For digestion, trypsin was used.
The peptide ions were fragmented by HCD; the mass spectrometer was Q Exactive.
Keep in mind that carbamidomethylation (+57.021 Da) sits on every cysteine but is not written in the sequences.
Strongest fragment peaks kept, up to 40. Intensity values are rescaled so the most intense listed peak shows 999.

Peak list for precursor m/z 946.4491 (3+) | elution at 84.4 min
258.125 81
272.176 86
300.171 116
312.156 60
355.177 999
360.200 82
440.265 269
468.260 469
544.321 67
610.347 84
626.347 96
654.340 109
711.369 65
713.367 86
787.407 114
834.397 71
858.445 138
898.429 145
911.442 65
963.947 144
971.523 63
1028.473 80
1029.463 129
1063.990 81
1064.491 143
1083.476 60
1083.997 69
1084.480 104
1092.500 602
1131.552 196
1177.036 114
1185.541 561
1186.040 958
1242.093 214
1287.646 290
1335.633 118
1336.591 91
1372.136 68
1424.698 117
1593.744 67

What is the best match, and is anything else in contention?
PAWLWGAEMGANEHGVCIANEAINAR
How sure: 0.99

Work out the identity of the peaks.
  258.125 int(AW)
  272.176 int(WL-CO)
  300.171 int(WL)
  355.177 b3
  360.200 y3
  440.265 a4
  468.260 b4
  544.321 y5
  626.347 a5
  654.340 b5
  787.407 y7
  834.397 y15++
  858.445 y8
  898.429 y17++
  911.442 b8
  963.947 y18++
  971.523 y9
  1028.473 y19++
  1063.990 y20++
  1064.491 y20++ M+1
  1083.997 y21-NH3++
  1092.500 y21++
  1131.552 y10
  1177.036 y22-NH3++
  1185.541 y22++
  1186.040 y22++ M+1
  1242.093 y23++
  1287.646 y12
  1424.698 y13